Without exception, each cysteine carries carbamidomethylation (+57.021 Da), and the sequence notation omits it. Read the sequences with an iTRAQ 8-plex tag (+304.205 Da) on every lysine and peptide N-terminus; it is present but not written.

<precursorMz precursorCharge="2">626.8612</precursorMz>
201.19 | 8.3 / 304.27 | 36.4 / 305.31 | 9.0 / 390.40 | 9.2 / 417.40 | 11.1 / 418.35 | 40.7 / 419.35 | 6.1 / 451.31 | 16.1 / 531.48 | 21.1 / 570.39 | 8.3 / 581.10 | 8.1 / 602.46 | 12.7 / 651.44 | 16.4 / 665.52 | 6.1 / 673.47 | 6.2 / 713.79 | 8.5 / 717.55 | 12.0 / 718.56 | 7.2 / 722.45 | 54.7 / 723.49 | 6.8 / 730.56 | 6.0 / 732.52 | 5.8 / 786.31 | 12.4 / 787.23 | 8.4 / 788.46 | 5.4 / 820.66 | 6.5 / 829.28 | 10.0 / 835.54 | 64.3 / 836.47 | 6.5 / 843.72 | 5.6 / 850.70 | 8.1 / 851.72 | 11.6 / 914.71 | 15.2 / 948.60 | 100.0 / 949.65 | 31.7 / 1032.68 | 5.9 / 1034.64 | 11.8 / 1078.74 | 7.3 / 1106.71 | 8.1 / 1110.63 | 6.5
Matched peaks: y_2 304.27; y_5 651.44; y_6 722.45; y_7 835.54; b_1 418.35; b_2 531.48; b_3 602.46; b_4 673.47; b_5 820.66; b_7 1078.74; a_1 390.40; b_1 M+1 419.35; y_6 M+1 723.49; y_7 M+1 836.47
Possible sequences:
#1 LLAAFEER [99%]
Modifications: only the fixed ones
Chemical formula: C50[13C]7H93N14[15N]O16
Calculated mass: 1251.7130 Da
Error: -4.1 ppm
Backbone bonds with an ion: 7 of 7
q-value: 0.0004
Protein match: Chromobox 8 (Cbx8, A6HL67)
Residues the ladder does not order: none

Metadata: organism=Rattus rattus. Experimental condition: material: INS-1E insulinoma cells; strain: INS-1E. Proteins were digested with trypsin. Instrument: LTQ Orbitrap Velos, CID. Fragment tolerance: 0.5 m/z.